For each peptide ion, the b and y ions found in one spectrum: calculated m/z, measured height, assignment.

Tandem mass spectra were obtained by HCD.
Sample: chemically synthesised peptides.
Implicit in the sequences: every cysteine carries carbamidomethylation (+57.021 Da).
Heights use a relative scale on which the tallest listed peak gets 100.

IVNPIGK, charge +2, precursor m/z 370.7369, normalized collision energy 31
147.113	24	y1
204.134	59	y2
207.639	3	y4++
213.160	36	b2
317.218	22	y3
327.203	9	b3
414.271	100	y4
424.255	5	b4
528.314	68	y5
627.382	42	y6

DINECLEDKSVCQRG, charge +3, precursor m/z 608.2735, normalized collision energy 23
229.118	18	b2
260.618	1	y4++
310.153	1	y5++
343.161	5	b3
360.199	1	y3
417.716	1	y7++
472.204	3	b4
475.230	4	y8++
520.230	13	y4
539.751	7	y9++
559.245	1	b9++
596.293	8	y10++
602.761	1	b10++
619.298	2	y5
676.308	23	y11++
706.330	4	y6
740.830	22	y12++
797.851	100	y13++
834.425	1	y7

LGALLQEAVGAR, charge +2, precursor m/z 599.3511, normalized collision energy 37
171.113	48	b2
175.119	13	y1
242.150	100	b3
246.156	2	y2
303.178	17	y3
355.234	18	b4
365.696	1	y7++
402.246	10	y4
422.238	1	y8++
468.318	1	b5
473.283	25	y5
478.780	1	y9++
514.298	1	y10++
596.377	1	b6
602.326	28	y6
725.419	1	b7
730.384	44	y7
796.456	1	b8
843.468	38	y8
956.552	8	y9
1027.589	3	y10
1084.611	7	y11

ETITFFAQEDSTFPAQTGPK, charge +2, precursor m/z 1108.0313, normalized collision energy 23
231.098	2	b2
244.166	4	y2
301.187	13	y3
344.182	2	b3
402.235	13	y4
445.229	8	b4
530.293	7	y5
592.298	8	b5
601.330	3	y6
698.383	100	y7
703.333	5	y13++
738.852	2	y14++
739.366	10	b6
810.403	8	b7
812.386	3	y15++
845.452	29	y8
885.920	7	y16++
936.444	11	y17++
938.462	7	b8
946.499	12	y9
992.986	3	y18++
1033.531	18	y10
1067.504	8	b9
1148.558	30	y11
1182.531	7	b10
1269.563	4	b11
1277.601	32	y12
1370.611	4	b12
1405.659	28	y13
1476.697	36	y14
1517.679	5	b13
1614.732	1	b14
1623.765	24	y15
1685.769	1	b15
1770.833	5	y16
1813.828	1	b16
1871.881	2	y17
1914.876	1	b17

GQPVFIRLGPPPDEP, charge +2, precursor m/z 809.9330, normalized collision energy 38
116.071	100	y1
186.087	81	b2
283.140	44	b3
360.140	13	y3
457.193	32	y4
529.277	15	b5
554.246	88	y5
651.298	51	y6
798.462	17	b7
968.568	21	b9
977.505	38	y9
1090.589	26	y10
1237.658	73	y11
1336.726	62	y12
1374.753	24	b13
1433.779	63	y13

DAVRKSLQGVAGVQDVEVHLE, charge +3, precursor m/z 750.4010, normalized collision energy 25
148.060	43	y1
187.071	21	b2
261.145	35	y2
286.140	15	b3
398.203	79	y3
442.241	14	b4
449.759	17	b8++
478.270	13	b9++
484.738	30	y8++
497.272	40	y4
527.804	99	b10++
563.322	96	b11++
591.833	52	b12++
598.301	26	y11++
626.314	33	y5
641.367	100	b13++
705.397	37	b14++
725.383	40	y6
762.910	67	b15++
770.452	16	b7
840.410	66	y7
876.966	65	b17++
898.510	15	b8
926.500	57	b18++
968.468	80	y8
995.029	16	b19++
1054.600	30	b10
1067.537	26	y9
1124.558	80	y10
1195.595	58	y11

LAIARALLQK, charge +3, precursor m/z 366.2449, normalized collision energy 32
147.113	71	y1
185.128	52	b2
263.179	4	b5++
275.171	16	y2
298.213	4	b3
298.698	5	b6++
355.240	2	b7++
364.742	1	y6++
369.250	2	b4
388.255	10	y3
400.261	18	y7++
456.803	41	y8++
492.322	52	y9++
501.340	2	y4
525.351	74	b5
572.377	5	y5
596.388	81	b6
709.472	100	b7
728.478	5	y6
799.515	24	y7
822.556	1	b8
912.599	2	y8

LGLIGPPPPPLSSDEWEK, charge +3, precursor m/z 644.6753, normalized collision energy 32
147.113	38	y1
171.113	32	b2
276.155	6	y2
284.197	100	b3
397.281	9	b4
454.302	68	b5
545.756	13	y9++
551.355	74	b6
591.277	22	y4
594.283	63	y10++
642.809	56	y11++
648.408	47	b7
691.335	81	y12++
739.862	39	y13++
745.461	21	b8
768.372	9	y14++
880.368	12	y7
993.452	17	y8
1090.505	86	y9
1187.558	76	y10
1284.611	50	y11
1381.663	23	y12

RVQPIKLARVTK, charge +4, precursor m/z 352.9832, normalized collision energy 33
147.113	28	y1
192.621	9	b3++
248.160	4	y2
252.169	9	y4++
256.177	49	b2
287.687	4	y5++
342.566	2	y9+++
344.229	9	y6++
384.235	100	b3
408.277	15	y7++
464.819	4	y8++
481.288	4	b4
503.330	2	y4
513.345	6	y9++
574.367	36	y5
594.372	7	b5
687.451	64	y6
815.546	22	y7
928.630	5	y8